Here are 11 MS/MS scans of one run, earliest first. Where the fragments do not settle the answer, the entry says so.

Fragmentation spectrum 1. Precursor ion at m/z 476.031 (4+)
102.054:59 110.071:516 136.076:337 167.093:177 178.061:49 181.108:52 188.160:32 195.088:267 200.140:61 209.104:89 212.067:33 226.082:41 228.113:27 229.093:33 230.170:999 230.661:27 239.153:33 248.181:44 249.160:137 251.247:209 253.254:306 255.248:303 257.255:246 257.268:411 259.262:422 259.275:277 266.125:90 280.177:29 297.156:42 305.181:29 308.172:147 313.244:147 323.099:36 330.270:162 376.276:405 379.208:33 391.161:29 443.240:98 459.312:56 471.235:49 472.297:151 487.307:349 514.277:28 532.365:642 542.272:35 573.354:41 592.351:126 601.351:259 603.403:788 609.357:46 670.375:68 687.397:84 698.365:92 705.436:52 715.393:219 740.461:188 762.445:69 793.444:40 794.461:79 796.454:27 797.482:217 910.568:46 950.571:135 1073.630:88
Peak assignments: 376.276 y1, 532.365 y3, 603.403 y4, 740.461 y5, 797.482 y6, 910.568 y7, 1073.630 y8, 487.307 b2, 601.351 b3, 715.393 b4, 698.365 b4-NH3, 330.270 a1, 459.312 a2, 573.354 a3, 687.397 a4, 167.093 internal GH-CO, 181.108 internal HA-CO, 195.088 internal GH, 209.104 internal HA, 229.093 internal NN, 266.125 internal GHA, 308.172 internal LGH, 379.208 internal LGHA, 471.235 internal YLGH, 102.054 imm. E, 110.071 imm. H, 136.076 imm. Y, 230.170 intact tag
Top hit: K(tmt)ENNIYLGHAGVK(tmt)
Conf.: moderate
Next best: (tmt)-KENNIYLGHAGVK(tmt) (very low)
Precursor neutral mass: 1900.095 Da

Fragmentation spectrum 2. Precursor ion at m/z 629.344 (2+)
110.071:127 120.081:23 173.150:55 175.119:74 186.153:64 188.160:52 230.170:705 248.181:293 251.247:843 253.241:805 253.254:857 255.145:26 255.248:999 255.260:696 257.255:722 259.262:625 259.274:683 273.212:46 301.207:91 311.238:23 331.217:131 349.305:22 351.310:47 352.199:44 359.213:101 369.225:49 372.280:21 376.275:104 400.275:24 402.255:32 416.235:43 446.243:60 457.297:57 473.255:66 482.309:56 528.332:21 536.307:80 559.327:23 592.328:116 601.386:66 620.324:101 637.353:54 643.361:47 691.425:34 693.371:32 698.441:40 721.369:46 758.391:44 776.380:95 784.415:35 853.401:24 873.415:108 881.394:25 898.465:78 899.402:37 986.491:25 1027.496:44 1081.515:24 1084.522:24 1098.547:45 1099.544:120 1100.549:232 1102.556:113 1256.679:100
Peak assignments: 376.275 y1, 536.307 y2, 637.353 y3, 784.415 y4, 898.465 y6, 359.213 b1, 416.235 b2, 473.255 b3, 620.324 b4, 721.369 b5, 881.394 b6, 331.217 a1, 592.328 a4, 693.371 a5, 853.401 a6, 120.081 imm. F, 230.170 intact tag
Top hit: (tmt)-EGGFTC(cam)K(tmt) isolated at M+1
Conf.: moderate
Precursor neutral mass: 1256.673 Da (M+1 peak)

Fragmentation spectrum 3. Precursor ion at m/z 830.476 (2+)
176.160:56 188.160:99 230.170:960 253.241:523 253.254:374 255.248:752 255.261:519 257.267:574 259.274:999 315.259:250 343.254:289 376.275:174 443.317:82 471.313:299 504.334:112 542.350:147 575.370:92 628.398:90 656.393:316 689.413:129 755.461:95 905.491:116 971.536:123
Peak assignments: 376.275 y1, 504.334 y2, 575.370 y3, 689.413 y4, 905.491 y6, 343.254 b1, 471.313 b2, 542.350 b3, 656.393 b4, 755.461 b5, 971.536 b7, 315.259 a1, 443.317 a2, 628.398 a4, 230.170 intact tag
Top hit: (tmt)-LQANVTDNAQK(tmt)
Conf.: very high
Elemental formula: C65[13C]8H124N18[15N]2O23; Matched intensity: 46%; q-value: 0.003; Precursor neutral mass: 1658.937 Da

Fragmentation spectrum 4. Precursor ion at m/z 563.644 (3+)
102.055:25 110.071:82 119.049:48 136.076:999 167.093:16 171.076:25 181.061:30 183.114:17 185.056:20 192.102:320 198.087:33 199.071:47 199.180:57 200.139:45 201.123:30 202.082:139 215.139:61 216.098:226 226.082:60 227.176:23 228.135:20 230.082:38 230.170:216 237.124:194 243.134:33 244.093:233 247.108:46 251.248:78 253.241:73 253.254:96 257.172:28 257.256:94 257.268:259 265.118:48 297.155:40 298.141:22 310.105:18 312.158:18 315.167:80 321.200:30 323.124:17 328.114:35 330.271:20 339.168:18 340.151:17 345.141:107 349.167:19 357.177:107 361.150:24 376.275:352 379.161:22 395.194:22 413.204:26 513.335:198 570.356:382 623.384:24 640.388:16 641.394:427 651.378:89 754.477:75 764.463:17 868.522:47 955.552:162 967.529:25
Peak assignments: 376.275 y1, 513.335 y2, 257.172 y2²⁺, 570.356 y3, 641.394 y4, 321.200 y4²⁺, 754.477 y5, 868.522 y6, 955.552 y7, 265.118 b2, 379.161 b3, 623.384 y4-H2O, 247.108 b2-H2O, 361.150 b3-H2O, 237.124 a2, 183.114 internal IS-H2O, 198.087 internal TN-H2O, 199.180 internal LI-CO, 200.139 internal NI-CO, 201.123 internal IS, 202.082 internal SN, 215.139 internal EL-CO, 216.098 internal TN, 226.082 internal NE-H2O, 227.176 internal LI, 228.135 internal NI, 243.134 internal EL, 244.093 internal NE, 297.155 internal ISN-H2O, 315.167 internal ISN, 339.168 internal NEL-H2O, 345.141 internal TNE, 357.177 internal NEL, 102.055 imm. E, 110.071 imm. H, 136.076 imm. Y, 230.170 intact tag
Top hit: YTNELISNIAGHK(tmt)
Conf.: very high
Elemental formula: C72[13C]4H122N19[15N]O23; Matched intensity: 76%; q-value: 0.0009; Precursor neutral mass: 1687.910 Da

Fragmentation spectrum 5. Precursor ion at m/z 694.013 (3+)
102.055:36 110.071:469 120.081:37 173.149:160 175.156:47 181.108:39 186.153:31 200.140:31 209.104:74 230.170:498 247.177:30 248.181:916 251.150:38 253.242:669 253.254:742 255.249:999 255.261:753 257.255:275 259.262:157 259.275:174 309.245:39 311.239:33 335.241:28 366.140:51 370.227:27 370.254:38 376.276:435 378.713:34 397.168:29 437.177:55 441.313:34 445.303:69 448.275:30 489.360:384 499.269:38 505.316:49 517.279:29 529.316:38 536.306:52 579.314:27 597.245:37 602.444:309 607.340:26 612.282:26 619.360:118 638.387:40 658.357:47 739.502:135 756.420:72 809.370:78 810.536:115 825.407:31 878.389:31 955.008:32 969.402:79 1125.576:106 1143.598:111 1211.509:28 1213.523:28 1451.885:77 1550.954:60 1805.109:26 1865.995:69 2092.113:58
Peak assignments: 376.276 y1, 505.316 y2, 619.360 y3, 756.420 y4, 378.713 y4²⁺, 448.275 b2, 579.314 b3, 809.370 b5, 969.402 b6, 102.055 imm. E, 110.071 imm. H, 120.081 imm. F, 230.170 intact tag
Top hit: (tmt)-AFMDN(deam)C(cam)LEIHNEK(tmt)
Conf.: high
Elemental formula: C84[13C]8H144N20[15N]2O28S2; Matched intensity: 21%; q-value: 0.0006; Precursor neutral mass: 2079.017 Da

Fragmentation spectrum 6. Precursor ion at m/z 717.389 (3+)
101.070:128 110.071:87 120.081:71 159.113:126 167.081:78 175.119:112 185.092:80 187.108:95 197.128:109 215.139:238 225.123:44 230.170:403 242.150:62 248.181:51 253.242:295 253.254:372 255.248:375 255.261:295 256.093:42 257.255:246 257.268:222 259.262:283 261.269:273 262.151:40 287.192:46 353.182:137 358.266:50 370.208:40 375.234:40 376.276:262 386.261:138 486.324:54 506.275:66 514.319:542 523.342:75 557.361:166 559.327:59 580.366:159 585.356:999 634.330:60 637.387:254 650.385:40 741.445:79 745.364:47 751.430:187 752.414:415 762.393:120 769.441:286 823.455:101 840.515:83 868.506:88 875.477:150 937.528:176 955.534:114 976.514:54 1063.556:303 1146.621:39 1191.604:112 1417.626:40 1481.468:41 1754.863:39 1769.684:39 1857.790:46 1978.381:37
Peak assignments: 376.276 y1, 523.342 y2, 580.366 y3, 637.387 y4, 752.414 y5, 823.455 y6, 287.192 b1, 386.261 b2, 514.319 b3, 585.356 b4, 769.441 b6, 868.506 b7, 955.534 b8, 751.430 b6-H2O, 937.528 b8-H2O, 358.266 a2, 486.324 a3, 557.361 a4, 741.445 a6, 840.515 a7, 159.113 internal SV-CO, 167.081 internal PS-H2O, 185.092 internal PS, 187.108 internal SV, 101.070 imm. Q, 120.081 imm. F, 230.170 intact tag
Top hit: (tmt)-GVQAPSVSVDSAAN(deam)GGFK(tmt)
Conf.: high
Elemental formula: C88[13C]8H154N22[15N]2O31; Matched intensity: 53%; Precursor neutral mass: 2149.145 Da

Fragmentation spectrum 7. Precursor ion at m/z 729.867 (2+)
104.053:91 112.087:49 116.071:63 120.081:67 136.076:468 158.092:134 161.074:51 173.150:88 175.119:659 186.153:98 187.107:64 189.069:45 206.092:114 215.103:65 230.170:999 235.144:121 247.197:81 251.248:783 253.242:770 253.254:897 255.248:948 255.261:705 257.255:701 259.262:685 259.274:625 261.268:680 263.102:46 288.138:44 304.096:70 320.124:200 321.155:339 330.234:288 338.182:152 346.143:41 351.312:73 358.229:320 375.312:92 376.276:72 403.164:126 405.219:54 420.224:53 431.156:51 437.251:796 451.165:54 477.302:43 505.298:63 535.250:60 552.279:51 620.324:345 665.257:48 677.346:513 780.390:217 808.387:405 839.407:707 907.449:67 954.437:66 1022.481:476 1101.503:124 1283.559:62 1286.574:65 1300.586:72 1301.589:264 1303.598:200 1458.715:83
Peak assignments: 175.119 y1, 338.182 y2, 437.251 y3, 552.279 y4, 839.407 y7, 954.437 y8, 1101.503 y9, 358.229 b1, 505.298 b2, 620.324 b3, 677.346 b4, 808.387 b5, 907.449 b6, 1022.481 b7, 158.092 y1-NH3, 321.155 y2-NH3, 420.224 y3-NH3, 535.250 y4-NH3, 330.234 a1, 477.302 a2, 780.390 a5, 1458.715 p, 288.138 internal GMV, 304.096 internal N(deam)GM, 320.124 internal FN(deam)G, 346.143 internal MVD, 403.164 internal N(deam)GMV, 451.165 internal FN(deam)GM, 104.053 imm. M, 112.087 imm. R-NH3, 120.081 imm. F, 136.076 imm. Y, 230.170 intact tag
Top hit: (tmt)-QFN(deam)GMVDVYR
Conf.: very high
Elemental formula: C62[13C]4H100N15[15N]O19S; Matched intensity: 48%; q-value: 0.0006; Precursor neutral mass: 1457.719 Da

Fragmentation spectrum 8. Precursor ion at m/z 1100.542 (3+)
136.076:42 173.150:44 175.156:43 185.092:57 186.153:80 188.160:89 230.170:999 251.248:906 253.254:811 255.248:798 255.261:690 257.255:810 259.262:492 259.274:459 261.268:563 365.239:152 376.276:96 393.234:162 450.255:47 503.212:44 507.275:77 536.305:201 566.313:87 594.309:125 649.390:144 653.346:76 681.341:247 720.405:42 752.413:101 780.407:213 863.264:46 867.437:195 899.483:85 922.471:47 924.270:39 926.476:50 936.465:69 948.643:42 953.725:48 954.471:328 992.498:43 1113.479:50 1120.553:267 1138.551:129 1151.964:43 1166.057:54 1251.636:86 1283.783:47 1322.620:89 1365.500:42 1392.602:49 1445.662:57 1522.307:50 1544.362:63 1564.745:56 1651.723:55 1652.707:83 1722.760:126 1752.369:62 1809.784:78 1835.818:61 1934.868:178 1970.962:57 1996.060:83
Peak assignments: 376.276 y1, 536.305 y2, 649.390 y3, 899.483 y5, 1322.620 y9, 1651.723 y12, 1722.760 y13, 393.234 b1, 450.255 b2, 507.275 b3, 594.309 b4, 681.341 b5, 780.407 b6, 867.437 b7, 954.471 b8, 1138.551 b10, 1251.636 b11, 1445.662 y26-NH3²⁺, 936.465 b8-H2O, 1120.553 b10-H2O, 365.239 a1, 566.313 a4, 653.346 a5, 752.413 a6, 926.476 a8, 136.076 imm. Y, 230.170 intact tag
Top hit: (tmt)-YGGSSVSSPSLIVNAAEESDQASYIC(cam)K(tmt) with a sodium ion in place of a proton (+21.982 Da) (unlocalised)
Conf.: high
Precursor neutral mass: 3298.604 Da

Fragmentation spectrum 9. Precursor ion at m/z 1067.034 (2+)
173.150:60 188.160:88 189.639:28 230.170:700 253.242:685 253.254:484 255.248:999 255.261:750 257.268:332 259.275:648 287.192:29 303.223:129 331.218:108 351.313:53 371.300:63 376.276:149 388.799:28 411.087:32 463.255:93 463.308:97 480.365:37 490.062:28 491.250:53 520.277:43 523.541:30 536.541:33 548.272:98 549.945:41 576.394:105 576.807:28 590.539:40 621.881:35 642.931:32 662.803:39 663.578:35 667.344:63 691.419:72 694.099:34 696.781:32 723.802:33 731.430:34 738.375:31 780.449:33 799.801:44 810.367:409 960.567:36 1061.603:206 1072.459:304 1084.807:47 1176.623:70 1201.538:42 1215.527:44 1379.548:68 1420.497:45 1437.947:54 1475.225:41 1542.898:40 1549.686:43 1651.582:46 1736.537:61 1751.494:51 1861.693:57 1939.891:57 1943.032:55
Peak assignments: 376.276 y1, 463.308 y2, 576.394 y3, 691.419 y4, 1061.603 y8, 1176.623 y9, 331.218 b1, 491.250 b2, 548.272 b3, 810.367 b5, 1072.459 b7, 303.223 a1, 463.255 a2, 520.277 a3, 230.170 intact tag
Top hit: (tmt)-TC(cam)GFDFN(deam)GALEDISK(tmt)
Conf.: high
Elemental formula: C88[13C]8H147N19[15N]2O31S; Matched intensity: 31%; Precursor neutral mass: 2132.053 Da

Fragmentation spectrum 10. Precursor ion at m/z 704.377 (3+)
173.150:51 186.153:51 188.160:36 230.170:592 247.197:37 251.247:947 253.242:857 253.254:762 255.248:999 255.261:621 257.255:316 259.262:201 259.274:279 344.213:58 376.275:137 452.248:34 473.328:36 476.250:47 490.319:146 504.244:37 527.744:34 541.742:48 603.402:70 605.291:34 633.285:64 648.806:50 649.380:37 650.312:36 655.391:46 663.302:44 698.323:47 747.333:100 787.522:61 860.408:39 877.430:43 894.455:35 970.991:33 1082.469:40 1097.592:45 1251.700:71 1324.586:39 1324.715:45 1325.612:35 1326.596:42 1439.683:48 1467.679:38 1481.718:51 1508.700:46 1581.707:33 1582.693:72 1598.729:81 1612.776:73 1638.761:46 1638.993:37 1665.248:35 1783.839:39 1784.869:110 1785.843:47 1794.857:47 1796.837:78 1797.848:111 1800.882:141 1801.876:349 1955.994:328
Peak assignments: 376.275 y1, 490.319 y2, 603.402 y3, 787.522 y5, 1251.700 y9, 344.213 b1, 504.244 b2, 633.285 b3, 747.333 b4, 860.408 b5, 1082.469 b7, 1324.586 b9, 1508.700 b11, 476.250 a2, 605.291 a3, 230.170 intact tag
Top hit: (tmt)-NC(cam)ENIAEIEAIINK(tmt) + a sodium ion in place of a proton (+21.982 Da) (site open)
Conf.: low
Precursor neutral mass: 2110.109 Da

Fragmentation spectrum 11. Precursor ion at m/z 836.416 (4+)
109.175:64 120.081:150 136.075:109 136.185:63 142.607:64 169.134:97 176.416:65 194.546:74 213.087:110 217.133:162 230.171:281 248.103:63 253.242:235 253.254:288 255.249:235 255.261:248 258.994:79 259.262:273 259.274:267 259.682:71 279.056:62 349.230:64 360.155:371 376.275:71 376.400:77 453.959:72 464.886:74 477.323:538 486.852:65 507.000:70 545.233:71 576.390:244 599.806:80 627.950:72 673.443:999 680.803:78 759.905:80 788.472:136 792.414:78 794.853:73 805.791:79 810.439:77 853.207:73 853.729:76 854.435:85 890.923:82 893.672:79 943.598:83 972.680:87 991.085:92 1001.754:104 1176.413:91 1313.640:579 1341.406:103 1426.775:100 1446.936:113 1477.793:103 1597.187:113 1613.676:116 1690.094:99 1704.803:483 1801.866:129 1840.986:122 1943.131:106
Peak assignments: 376.275 y1, 477.323 y2, 576.390 y3, 673.443 y4, 788.472 y5, 599.806 b6²⁺, 1313.640 b7, 1704.803 b10, 1801.866 b11, 360.155 internal DPF, 120.081 imm. F, 136.075 imm. Y, 230.171 intact tag
Top hit: (tmt)-DK(tmt)EHDDDYIDPFDMVNFDPVTK(tmt)
Conf.: high
Elemental formula: C141[13C]12H227N30[15N]3O48S; Matched intensity: 44%; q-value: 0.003; Precursor neutral mass: 3341.635 Da

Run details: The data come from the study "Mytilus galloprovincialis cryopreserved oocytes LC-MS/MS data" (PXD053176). Derived from Mytilus galloprovincialis. Sample details: material: oocytes; multiplexed conditions: seawater control, DMSO 1.5 M, ethylene glycol 1.5 M, each cryoprotectant with flash freezing or monitored slow freezing; fraction: 4. Enzyme used for proteolysis: trypsin. Instrument of acquisition: LTQ Orbitrap Elite.